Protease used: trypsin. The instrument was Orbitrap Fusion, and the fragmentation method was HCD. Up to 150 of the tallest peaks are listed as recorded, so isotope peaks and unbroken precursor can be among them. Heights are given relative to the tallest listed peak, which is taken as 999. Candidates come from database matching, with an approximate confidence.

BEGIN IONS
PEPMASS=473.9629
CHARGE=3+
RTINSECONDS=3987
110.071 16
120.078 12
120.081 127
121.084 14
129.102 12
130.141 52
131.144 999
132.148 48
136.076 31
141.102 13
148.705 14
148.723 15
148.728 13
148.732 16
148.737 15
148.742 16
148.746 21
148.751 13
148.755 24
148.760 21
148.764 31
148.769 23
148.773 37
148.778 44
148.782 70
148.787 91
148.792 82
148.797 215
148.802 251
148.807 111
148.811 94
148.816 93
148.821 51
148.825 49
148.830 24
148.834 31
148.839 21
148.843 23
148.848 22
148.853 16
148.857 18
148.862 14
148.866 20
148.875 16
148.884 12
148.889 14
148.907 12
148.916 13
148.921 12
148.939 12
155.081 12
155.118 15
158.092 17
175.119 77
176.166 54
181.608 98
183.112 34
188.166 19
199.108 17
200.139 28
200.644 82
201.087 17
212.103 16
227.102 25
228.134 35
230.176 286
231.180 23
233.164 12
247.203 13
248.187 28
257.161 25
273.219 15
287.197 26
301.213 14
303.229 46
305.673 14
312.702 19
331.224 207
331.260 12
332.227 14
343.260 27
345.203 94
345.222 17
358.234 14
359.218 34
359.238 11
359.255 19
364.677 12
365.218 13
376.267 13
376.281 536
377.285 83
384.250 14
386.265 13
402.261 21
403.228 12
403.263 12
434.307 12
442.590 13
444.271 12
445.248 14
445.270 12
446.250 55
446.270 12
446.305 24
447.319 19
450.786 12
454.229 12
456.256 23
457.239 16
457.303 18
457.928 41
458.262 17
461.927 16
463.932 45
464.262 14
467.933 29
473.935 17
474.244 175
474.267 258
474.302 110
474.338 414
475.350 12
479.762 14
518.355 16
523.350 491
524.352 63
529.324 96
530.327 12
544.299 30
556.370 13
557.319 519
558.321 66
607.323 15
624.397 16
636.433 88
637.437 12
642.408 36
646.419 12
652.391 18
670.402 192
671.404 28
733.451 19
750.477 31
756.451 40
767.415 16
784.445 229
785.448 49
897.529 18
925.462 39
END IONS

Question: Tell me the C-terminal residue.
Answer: K, lysine.

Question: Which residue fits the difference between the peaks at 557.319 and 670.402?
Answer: The two peaks differ by 113.083; this matches leucine or isoleucine (L/I), residue mass 113.084.

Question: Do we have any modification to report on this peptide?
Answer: Yes, list a TMT 6/10/11-plex tag on the N-terminus and a TMT 6/10/11-plex tag on K8.

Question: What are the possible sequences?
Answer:
1. (+229.16)-TPELNLFK(+229.16): very high, 98%

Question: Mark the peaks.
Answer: 120.081 immonium F, 121.084 immonium F isotope, 130.141 reporter ion, 131.144 reporter ion, 132.148 reporter ion isotope, 199.108 internal-PE-CO, 200.139 internal-LN-CO, 227.102 internal-PE, 228.134 internal-LN, 303.229 a1, 331.224 b1, 332.227 b1 isotope, 359.255 y1-NH3, 376.281 y1, 377.285 y1 isotope, 523.350 y2, 524.352 y2 isotope, 529.324 a3, 530.327 a3 isotope, 557.319 b3, 558.321 b3 isotope, 636.433 y3, 637.437 y3 isotope, 642.408 a4, 652.391 b4-H2O, 670.402 b4, 671.404 b4 isotope, 733.451 y4-NH3, 750.477 y4, 756.451 a5, 767.415 b5-NH3, 784.445 b5, 785.448 b5 isotope, 897.529 b6

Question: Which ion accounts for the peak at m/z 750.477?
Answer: Ion: y4. m/z: 750.477. Corresponds to the last 4 residues (NLFK), charge 1+.

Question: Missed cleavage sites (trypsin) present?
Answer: There are none.